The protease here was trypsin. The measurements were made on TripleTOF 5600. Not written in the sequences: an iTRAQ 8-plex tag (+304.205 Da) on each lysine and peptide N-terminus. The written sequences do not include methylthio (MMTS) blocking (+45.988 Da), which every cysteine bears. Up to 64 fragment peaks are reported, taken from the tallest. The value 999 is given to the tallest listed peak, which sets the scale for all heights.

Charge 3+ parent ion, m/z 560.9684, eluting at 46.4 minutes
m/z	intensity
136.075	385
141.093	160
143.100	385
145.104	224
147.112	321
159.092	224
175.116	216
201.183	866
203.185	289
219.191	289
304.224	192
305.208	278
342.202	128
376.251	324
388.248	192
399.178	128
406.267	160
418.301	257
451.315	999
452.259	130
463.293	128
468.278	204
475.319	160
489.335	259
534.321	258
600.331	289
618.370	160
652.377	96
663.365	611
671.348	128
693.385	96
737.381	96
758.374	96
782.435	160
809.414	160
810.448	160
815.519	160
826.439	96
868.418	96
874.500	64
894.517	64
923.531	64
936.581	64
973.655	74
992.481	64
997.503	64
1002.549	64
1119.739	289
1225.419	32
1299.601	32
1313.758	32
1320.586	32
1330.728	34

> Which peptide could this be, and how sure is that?
1) TQEFLSACK | confident, 98%

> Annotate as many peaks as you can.
451.32 y1
663.37 b3
534.32 b2
406.27 b1
671.35 y3
758.37 y4
923.53 b5

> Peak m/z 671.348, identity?
It is y3 at m/z 671.348: the last 3 residues (ACK), charge 1+.

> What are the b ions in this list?
b1, b2, b3 and b5.

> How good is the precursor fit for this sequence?
-0.1 ppm, based on a calculated m/z of 560.9685.